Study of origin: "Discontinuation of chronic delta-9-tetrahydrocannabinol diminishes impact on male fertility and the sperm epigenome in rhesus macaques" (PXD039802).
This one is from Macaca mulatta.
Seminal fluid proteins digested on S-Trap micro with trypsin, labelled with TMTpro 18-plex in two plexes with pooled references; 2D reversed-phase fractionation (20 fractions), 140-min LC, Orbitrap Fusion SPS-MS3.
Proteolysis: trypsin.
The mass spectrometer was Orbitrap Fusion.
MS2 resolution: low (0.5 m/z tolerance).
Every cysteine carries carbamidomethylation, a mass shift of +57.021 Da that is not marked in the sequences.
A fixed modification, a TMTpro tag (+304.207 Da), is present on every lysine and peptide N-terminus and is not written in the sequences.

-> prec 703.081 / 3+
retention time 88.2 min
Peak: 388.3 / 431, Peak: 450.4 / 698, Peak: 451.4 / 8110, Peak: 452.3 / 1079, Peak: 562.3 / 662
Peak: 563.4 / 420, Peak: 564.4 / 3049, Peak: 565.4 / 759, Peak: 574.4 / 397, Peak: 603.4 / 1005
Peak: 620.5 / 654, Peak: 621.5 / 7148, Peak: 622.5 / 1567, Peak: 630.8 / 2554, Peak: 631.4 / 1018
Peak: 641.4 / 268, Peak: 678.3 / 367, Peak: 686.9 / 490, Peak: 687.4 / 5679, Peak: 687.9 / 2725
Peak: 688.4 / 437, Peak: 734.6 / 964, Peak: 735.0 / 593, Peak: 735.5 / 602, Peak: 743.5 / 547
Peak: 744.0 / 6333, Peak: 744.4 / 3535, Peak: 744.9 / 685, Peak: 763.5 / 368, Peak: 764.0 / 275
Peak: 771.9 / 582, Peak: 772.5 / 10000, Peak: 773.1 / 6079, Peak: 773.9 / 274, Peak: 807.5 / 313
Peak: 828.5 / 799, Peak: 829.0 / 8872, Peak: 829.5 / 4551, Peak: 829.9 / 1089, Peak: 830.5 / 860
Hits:
- QEPGTNSEILLGLK, probability 0.90
Modifications: only the fixed ones
Molecular formula: C81[13C]14H161N19[15N]4O29
Calculated monoisotopic mass: 2106.2182 Da
Bond coverage: 7 of 13
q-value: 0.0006
Order not shown by the fragments: Q1-E2, P3-E8
Explained peaks: 451.4: y1; 564.4: y2; 621.5: y3; 734.6: y4; 562.3: b2; 574.4: b8++; 630.8: b9++; 687.4: b10++; 744.0: b11++; 772.5: b12++; 829.0: b13++; 603.4: y3-H2O; 641.4: b3-H2O; 452.3: y1 isotope; 622.5: y3 isotope